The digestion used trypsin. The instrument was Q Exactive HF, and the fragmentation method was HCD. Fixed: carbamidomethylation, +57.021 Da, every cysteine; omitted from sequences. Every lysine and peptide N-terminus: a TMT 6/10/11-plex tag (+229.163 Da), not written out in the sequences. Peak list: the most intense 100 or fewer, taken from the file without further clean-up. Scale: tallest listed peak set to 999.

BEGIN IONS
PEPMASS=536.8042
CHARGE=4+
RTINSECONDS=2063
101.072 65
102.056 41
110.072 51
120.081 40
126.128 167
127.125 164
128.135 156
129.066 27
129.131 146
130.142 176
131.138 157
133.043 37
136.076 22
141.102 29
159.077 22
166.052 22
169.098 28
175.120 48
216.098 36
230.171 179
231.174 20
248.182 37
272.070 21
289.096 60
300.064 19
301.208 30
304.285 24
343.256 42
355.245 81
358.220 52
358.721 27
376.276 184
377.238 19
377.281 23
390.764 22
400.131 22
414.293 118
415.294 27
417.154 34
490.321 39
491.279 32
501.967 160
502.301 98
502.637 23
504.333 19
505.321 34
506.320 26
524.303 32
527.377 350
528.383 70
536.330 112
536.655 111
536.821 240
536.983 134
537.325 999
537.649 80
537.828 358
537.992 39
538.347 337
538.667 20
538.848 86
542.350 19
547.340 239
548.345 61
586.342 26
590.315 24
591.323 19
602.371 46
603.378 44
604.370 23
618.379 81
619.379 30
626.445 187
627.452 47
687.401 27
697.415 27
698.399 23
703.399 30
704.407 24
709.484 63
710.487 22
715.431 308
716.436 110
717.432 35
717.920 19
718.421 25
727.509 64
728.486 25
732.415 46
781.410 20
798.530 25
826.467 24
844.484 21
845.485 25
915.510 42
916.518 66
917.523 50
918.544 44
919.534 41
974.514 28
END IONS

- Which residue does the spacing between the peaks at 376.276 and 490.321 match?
  Gap of 114.045 observed, consistent with residue mass 114.043 for asparagine (N).

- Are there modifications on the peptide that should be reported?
  No.

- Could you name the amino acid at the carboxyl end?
  Residue: lysine (K).

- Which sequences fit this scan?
    ALLVTASQCQQPAGNK, probability 0.99

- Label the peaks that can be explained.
  101.07 (imm(Q)), 126.13 (reporter), 127.13 (reporter), 128.14 (reporter), 129.07 (internal-AG), 129.13 (reporter), 130.14 (reporter), 131.14 (reporter), 133.04 (imm(C(cam))), 141.10 (internal-PA-CO), 159.08 (internal-AS), 169.10 (internal-PA), 216.10 (internal-SQ), 230.17 (tag ion), 231.17 (tag ion+i), 289.10 (internal-QC), 301.21 (b1), 358.22 (y5^2), 358.72 (y5^2+i), 376.28 (y1), 377.28 (y1+i), 414.29 (b2), 415.29 (b2+i), 417.15 (internal-QCQ), 490.32 (y2), 527.38 (b3), 528.38 (b3+i), 547.34 (y3), 548.35 (y3+i), 618.38 (y4), 619.38 (y4+i), 626.45 (b4), 627.45 (b4+i), 698.40 (y5-NH3), 709.48 (b5-H2O), 710.49 (b5-H2O+i), 715.43 (y5), 716.44 (y5+i), 798.53 (b6), 826.47 (y6-NH3)